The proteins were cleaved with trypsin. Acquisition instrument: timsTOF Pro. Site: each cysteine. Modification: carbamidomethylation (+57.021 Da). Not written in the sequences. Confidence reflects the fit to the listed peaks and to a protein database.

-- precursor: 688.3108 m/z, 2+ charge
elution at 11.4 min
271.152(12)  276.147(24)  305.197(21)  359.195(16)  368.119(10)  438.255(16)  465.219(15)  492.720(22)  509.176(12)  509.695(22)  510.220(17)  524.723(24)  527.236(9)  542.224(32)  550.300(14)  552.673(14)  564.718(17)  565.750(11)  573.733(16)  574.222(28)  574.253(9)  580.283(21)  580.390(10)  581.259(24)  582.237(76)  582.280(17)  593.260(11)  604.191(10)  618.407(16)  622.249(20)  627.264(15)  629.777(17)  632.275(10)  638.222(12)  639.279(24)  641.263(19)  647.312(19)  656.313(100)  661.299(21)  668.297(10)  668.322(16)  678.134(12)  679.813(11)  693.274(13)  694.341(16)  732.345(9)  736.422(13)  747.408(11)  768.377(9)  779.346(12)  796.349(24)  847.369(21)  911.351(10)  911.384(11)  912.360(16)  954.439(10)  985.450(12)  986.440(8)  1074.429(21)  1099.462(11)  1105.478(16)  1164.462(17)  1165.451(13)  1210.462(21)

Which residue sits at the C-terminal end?
K, that is, lysine.

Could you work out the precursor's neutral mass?
Computed: 1374.607 Da. Method: (m/z − 1.00728) × 2.

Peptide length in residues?
Its length is 12 residues.

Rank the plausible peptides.
VIDHDQSASM(ox)EK
Certainty: high, 99%

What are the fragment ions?
parent-CH4SO 2+ = 656.31 | y10 2+ = 582.24 | b10-NH3 2+ = 542.22 | y9 2+ = 524.72 | y5 = 581.26 | y7 = 796.35 | y9-CH4SO 2+ = 492.72 | b5 = 580.28 | y4 = 510.22 | y11-H2O 2+ = 629.78 | y3-CH4SO = 359.20 | y10-NH3 2+ = 573.73 | y8 = 911.38 | y10-CH4SO = 1099.46 | DHD internal = 368.12 | y6 = 668.30

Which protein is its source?
Sulfate adenylyltransferase subunit 2 (cysD, Q9A881), residues 293 to 304.

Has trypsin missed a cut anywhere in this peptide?
It has none.

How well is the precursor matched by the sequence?
m/z calculated: 688.3115. Resulting error: -1.1 ppm.

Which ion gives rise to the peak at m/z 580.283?
m/z 580.283 is due to b5, that is, the first 5 residues (VIDHD), charge 1+.